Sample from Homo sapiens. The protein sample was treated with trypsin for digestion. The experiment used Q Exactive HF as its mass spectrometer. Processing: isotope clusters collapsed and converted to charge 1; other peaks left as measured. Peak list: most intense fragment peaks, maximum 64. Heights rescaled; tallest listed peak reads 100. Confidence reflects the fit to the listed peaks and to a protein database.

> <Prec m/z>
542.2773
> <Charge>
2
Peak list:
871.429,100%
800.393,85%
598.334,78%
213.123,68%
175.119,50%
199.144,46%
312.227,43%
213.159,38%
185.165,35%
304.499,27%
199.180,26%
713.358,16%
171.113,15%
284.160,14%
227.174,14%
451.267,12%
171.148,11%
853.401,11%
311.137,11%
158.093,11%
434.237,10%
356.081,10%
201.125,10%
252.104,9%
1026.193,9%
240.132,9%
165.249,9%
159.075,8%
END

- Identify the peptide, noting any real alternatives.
  [Acetyl]-AVASDFYLR - confident

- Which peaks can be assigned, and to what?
  y1 +R at 175.12 | y3 +YL at 451.27 | y4 +F at 598.33 | y5 +D at 713.36 | y6 +S at 800.39 | y7 +A at 871.43 | b2 +[Acetyl]-AV at 213.12 | b3 +A at 284.16 | y1-NH3 at 158.09 | y3-NH3 at 434.24 | int. AS at 159.08 | int. VA at 171.11 | int. FY at 311.14

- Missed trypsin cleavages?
  None were missed.

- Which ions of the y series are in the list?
  y1, y3, y4, y5, y6 and y7.

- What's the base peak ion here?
  The signal at m/z 871.429 corresponds to y7, namely the last 7 residues (ASDFYLR), charge 1+.

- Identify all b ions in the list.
  b2 and b3.